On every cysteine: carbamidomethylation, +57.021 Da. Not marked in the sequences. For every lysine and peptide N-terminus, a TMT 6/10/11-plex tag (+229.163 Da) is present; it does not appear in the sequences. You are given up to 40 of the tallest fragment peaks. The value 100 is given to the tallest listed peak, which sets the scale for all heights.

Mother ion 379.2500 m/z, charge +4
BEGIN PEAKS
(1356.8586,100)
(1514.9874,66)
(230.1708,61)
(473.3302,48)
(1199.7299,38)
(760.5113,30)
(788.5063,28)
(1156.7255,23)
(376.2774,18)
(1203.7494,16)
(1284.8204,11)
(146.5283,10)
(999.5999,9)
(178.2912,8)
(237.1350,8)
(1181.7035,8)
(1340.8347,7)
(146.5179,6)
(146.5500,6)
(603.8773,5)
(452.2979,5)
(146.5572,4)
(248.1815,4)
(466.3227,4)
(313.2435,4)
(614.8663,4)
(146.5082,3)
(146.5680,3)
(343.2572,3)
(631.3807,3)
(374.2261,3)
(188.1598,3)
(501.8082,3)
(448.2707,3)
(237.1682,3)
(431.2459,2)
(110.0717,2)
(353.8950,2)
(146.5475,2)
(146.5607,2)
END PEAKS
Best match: GSGKPRPK
Reliability: confident, 99%
Other contenders: nothing close
Matched intensity: 34%; Backbone bonds with an ion: 5 of 7; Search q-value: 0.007; Taxon: Mus musculus; Stretches of unproven order: G1-S2, P5-R6
Explained peaks:
BEGIN PEAKS
(1356.8586,100) = n/a
(1514.9874,66) = n/a
(230.1708,61) = tag ion
(473.3302,48) = y_2+
(1199.7299,38) = n/a
(760.5113,30) = a_4+
(788.5063,28) = b_4+
(1156.7255,23) = n/a
(376.2774,18) = y_1+
(1203.7494,16) = n/a
(1284.8204,11) = n/a
(146.5283,10) = n/a
(999.5999,9) = n/a
(178.2912,8) = n/a
(237.1350,8) = n/a
(1181.7035,8) = n/a
(1340.8347,7) = n/a
(146.5179,6) = n/a
(146.5500,6) = n/a
(603.8773,5) = n/a
(452.2979,5) = n/a
(146.5572,4) = n/a
(248.1815,4) = n/a
(466.3227,4) = n/a
(313.2435,4) = n/a
(614.8663,4) = n/a
(146.5082,3) = n/a
(146.5680,3) = n/a
(343.2572,3) = n/a
(631.3807,3) = n/a
(374.2261,3) = b_2+
(188.1598,3) = n/a
(501.8082,3) = n/a
(448.2707,3) = n/a
(237.1682,3) = y_2++
(431.2459,2) = b_3+
(110.0717,2) = n/a
(353.8950,2) = n/a
(146.5475,2) = n/a
(146.5607,2) = n/a
END PEAKS

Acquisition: Sample organism: Mus musculus. Sample conditions: strain: C57BL/6J background; material: liver; tmt channels: wild type and ob/ob mouse livers. Cleavage enzyme: trypsin. Instrument | Orbitrap Fusion Lumos. The peak lists were processed by MaxQuant, which moves fragments of known charge to their 1+ m/z.